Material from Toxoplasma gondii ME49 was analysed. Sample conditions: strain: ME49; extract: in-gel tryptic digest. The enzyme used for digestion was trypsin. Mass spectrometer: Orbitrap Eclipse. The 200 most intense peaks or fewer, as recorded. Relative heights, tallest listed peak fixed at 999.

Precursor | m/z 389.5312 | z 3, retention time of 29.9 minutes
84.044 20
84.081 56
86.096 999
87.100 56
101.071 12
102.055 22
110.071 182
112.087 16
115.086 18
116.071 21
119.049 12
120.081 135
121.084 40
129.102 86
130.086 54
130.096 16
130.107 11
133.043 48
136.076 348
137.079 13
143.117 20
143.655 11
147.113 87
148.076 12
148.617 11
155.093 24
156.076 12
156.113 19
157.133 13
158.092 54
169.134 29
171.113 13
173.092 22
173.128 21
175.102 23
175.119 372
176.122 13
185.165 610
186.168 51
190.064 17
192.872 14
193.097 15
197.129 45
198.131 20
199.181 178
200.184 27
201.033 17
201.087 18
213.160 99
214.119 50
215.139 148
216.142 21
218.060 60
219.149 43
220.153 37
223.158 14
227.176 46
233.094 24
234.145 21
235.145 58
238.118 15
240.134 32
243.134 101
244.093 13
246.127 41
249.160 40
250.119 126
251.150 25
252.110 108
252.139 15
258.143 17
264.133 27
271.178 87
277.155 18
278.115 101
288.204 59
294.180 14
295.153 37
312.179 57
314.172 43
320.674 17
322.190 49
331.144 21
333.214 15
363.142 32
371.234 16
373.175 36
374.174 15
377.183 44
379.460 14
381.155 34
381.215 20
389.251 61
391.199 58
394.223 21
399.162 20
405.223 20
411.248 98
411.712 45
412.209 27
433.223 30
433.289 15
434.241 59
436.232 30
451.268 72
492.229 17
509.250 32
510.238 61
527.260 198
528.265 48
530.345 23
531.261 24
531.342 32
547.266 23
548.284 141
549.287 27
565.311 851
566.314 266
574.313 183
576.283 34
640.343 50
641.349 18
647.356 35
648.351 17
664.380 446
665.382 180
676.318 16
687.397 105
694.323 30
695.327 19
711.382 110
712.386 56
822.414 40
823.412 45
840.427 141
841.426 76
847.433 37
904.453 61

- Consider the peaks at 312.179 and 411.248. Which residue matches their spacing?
  Subtraction gives 99.069, which matches the residue mass of valine (V) (99.068).

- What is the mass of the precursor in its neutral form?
  1165.572 Da. Working: subtract the proton mass 1.00728 from the m/z, then multiply by 3.

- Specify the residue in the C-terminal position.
  R, that is, arginine.

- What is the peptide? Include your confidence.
  VYGC[Carbamidomethyl]LYVHR
Conf.: very strong
Not ruled out: n/a

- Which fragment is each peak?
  {"175.119": "y1+", "312.179": "y2+", "411.248": "y3+", "574.313": "y4+", "687.397": "y5+", "847.433": "y6+", "904.453": "y7+", "158.092": "y1-NH3+", "295.153": "y2-NH3+", "394.223": "y3-NH3+", "235.145": "a2+", "331.144": "internal-GC[Carbamidomethyl]L", "86.096": "imm. L/I", "110.071": "imm. H", "112.087": "imm. R-NH3", "133.043": "imm. C(cam)", "136.076": "imm. Y", "87.100": "imm. L/I iso1", "137.079": "imm. Y iso1", "176.122": "y1+ iso1"}
Probably co-isolated: VLIEAIHNEK (3+, m/z 389.22): y1+ 147.113, b2+ 213.160, y4+ 527.260, y5+ 640.343, y6+ 711.382, y7+ 840.427